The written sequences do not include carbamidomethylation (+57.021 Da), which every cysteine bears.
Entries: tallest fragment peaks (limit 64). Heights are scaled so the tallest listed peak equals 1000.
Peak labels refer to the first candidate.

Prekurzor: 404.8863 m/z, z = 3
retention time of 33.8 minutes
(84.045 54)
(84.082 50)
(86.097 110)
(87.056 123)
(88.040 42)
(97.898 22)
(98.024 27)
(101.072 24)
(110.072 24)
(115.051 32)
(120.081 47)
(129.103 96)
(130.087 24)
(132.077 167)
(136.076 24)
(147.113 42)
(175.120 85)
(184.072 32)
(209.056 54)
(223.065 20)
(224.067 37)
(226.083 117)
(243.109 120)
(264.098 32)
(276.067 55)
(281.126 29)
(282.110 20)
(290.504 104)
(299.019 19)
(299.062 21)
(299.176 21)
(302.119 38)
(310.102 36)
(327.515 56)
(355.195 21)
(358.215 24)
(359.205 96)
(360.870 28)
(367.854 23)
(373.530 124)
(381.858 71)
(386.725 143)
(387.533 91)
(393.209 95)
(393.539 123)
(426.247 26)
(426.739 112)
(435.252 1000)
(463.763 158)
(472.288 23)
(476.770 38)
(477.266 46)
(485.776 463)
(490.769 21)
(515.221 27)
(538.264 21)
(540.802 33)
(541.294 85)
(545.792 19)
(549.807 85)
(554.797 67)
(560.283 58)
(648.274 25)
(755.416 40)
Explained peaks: {"435.252": "y8^2+", "485.776": "y9^2+", "386.725": "y7^2+", "87.056": "a1", "243.109": "b2", "226.083": "b2-NH3", "426.739": "y8-NH3^2+", "86.097": "imm. L/I", "290.504": "y8^3+", "359.205": "y3", "175.120": "y1", "549.807": "y10^2+", "541.294": "y10-NH3^2+", "84.045": "imm. Q-NH3", "477.266": "y9-NH3^2+", "755.416": "y7-NH3", "476.770": "y9-H2O^2+", "540.802": "y10-H2O^2+", "426.247": "y8-H2O^2+", "101.072": "imm. Q", "358.215": "y6^2+", "472.288": "y4"}
Candidates, best first: {"NQTPGSRLPSR": "99%"}
Chemical formula: C49H85N19O17
Monoisotopic mass: 1211.6371 Da
Precursor error: -0.0 ppm
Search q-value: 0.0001
Neutral mass: 1211.637 Da
Order not fixed by the main ion series: S6-R7, P9-S10

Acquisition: The sample is from Arabidopsis thaliana. The proteins were cleaved with trypsin. The instrument was Q Exactive.